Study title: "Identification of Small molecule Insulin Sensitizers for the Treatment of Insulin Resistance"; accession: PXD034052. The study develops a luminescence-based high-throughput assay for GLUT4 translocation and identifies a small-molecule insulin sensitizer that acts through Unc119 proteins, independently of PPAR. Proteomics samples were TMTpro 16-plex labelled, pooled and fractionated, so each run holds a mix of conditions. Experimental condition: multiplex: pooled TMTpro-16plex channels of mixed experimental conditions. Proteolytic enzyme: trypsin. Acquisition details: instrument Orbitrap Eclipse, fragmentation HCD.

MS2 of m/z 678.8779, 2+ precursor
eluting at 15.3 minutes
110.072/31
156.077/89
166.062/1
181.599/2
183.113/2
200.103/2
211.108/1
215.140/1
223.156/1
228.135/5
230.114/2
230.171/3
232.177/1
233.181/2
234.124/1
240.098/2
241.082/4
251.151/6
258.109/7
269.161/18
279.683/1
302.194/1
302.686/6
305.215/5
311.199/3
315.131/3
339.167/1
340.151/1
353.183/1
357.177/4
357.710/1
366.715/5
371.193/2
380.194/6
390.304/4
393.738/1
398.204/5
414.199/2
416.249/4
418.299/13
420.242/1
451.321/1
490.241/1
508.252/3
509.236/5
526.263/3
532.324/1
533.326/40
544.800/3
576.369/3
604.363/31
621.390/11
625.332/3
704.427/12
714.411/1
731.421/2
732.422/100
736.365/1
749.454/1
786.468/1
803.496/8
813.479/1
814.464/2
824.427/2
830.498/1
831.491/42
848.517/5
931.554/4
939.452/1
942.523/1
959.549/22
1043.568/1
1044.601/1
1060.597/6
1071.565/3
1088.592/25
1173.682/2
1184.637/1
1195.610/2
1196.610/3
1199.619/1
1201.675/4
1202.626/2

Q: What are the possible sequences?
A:
* (tmtpro)-LDAQVQELH, probability 99%

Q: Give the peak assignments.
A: 110.072 imm. H, 156.077 y1, 200.103 int AQ, 228.135 int QV, 230.114 int QE-28, 240.098 int QE-18, 251.151 y2-18, 258.109 int QE, 269.161 y2, 305.215 intact tag, 315.131 int DAQ, 339.167 int VQE-18, 353.183 int QEL-18, 357.177 int VQE, 371.193 int QEL, 380.194 y3-18, 390.304 a1, 398.204 y3, 414.199 int DAQV, 418.299 b1, 508.252 y4-18, 509.236 y4-17, 526.263 y4, 533.326 b2, 576.369 a3, 604.363 b3, 625.332 y5, 704.427 a4, 714.411 b4-18, 732.422 b4, 736.365 y6-17, 803.496 a5, 813.479 b5-18, 814.464 b5-17, 824.427 y7, 831.491 b5, 931.554 a6, 939.452 y8, 942.523 b6-17, 959.549 b6, 1060.597 a7, 1071.565 b7-17, 1088.592 b7, 1173.682 a8, 1201.675 b8

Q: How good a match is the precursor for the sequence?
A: +3.2 ppm, based on a calculated m/z of 678.8758.

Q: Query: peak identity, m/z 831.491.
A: The peak at m/z 831.491 is assigned to b5, which represents the first 5 residues (LDAQV), charge 1+.

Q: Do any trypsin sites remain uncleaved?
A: No, none.